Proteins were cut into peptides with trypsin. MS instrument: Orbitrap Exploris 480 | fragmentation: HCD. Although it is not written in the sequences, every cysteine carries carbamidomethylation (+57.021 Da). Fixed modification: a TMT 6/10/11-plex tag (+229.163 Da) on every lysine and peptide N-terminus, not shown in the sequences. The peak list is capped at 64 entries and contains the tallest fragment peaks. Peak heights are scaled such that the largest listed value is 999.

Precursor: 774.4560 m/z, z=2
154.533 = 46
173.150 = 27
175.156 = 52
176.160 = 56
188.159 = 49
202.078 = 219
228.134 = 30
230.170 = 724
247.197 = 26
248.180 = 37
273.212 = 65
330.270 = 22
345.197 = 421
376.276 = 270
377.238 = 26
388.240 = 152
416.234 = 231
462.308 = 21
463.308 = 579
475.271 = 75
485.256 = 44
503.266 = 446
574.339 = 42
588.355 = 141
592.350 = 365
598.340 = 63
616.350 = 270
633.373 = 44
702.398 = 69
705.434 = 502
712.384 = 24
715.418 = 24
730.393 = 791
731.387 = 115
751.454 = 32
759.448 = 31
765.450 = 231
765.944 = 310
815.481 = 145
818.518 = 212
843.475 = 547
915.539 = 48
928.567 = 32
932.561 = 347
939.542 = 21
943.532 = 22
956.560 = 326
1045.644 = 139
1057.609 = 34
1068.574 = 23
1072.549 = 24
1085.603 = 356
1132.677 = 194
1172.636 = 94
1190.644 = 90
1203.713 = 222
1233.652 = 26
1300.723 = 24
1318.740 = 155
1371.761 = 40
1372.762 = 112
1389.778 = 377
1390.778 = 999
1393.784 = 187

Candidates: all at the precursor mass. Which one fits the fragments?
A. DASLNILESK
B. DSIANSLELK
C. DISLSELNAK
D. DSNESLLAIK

Option A.

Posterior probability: 99%
Labelled peaks:
228.134 → int. LN
230.170 → tag ion
345.197 → b1
376.276 → y1
388.240 → a2
416.234 → b2
463.308 → y2
475.271 → a3
485.256 → b3-H2O
503.266 → b3
574.339 → y3-H2O
588.355 → a4
592.350 → y3
598.340 → b4-H2O
616.350 → b4
702.398 → a5
705.434 → y4
712.384 → b5-H2O
730.393 → b5
765.450 → p-H2O(2+)
765.944 → p-NH3(2+)
815.481 → a6
818.518 → y5
843.475 → b6
915.539 → y6-NH3
928.567 → a7
932.561 → y6
939.542 → b7-NH3
956.560 → b7
1045.644 → y7
1057.609 → a8
1068.574 → b8-NH3
1085.603 → b8
1132.677 → y8
1172.636 → b9
1203.713 → y9